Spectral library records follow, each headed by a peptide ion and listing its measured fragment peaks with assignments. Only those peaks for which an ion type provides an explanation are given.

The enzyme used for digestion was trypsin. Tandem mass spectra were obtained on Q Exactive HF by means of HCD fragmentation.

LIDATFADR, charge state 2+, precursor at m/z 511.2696
86.097 100 imm L/I
112.087 2 imm R-NH3
155.082 2 internal AT-H2O
158.093 4 y1-NH3
173.092 1 internal AT
175.119 27 y1
199.181 73 a2
201.124 1 internal ID-CO
227.176 12 b2
229.119 1 internal ID
342.203 5 b3
344.156 2 y3-NH3
361.184 2 y3
508.253 6 y4
609.300 10 y5
680.336 16 y6
777.353 2 y7-H2O
795.363 47 y7
908.450 4 y8
Confidence in the match: 99%

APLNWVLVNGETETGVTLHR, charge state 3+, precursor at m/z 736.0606
169.098 36 b2
172.072 20 internal NG
175.120 18 y1
185.164 19 internal VL-CO
201.124 23 internal VT
213.160 30 internal VL
325.187 26 internal PLN
400.199 21 internal NWV
526.309 63 y4
582.302 23 b5
625.378 27 y5
681.372 26 b6
682.399 100 y6
783.445 98 y7
794.459 30 b7
912.483 24 y8
1013.535 94 y9
Confidence in the match: 99%

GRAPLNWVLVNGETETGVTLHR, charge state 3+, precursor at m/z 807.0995
172.072 15 internal NG
175.119 35 y1
185.165 10 internal VL-CO
203.103 4 internal ET-CO
213.160 15 internal VL
214.120 7 internal VN
214.130 5 b2
231.098 8 internal ET
301.114 13 internal NGE
301.131 7 internal NW
312.178 28 y2
325.187 4 internal PLN
398.217 10 b7++
425.262 14 y3
439.238 9 b8-NH3++
447.750 15 b8++
495.302 8 b5
504.293 12 b9++
526.310 42 y4
553.825 8 b10++
609.347 34 b6
625.379 10 y5
682.399 67 y6
765.437 13 y7-H2O
767.432 13 a7
783.447 75 y7
795.425 58 b7
866.499 17 a8
894.495 100 b8
912.492 44 y8
979.579 12 a9
1007.578 86 b9
1013.539 71 y9
1078.646 11 a10
1106.645 41 b10
1142.583 17 y10
1181.586 9 y11-H2O
1199.601 54 y11
1220.686 15 b11
1277.704 4 b12
1295.629 5 y12-H2O
1296.625 22 y12-NH3
1313.643 87 y12
1395.687 9 y13-NH3
1406.750 13 b13
1412.715 28 y13
1525.796 20 y14
1526.807 22 y14 iso1
Confidence in the match: 99%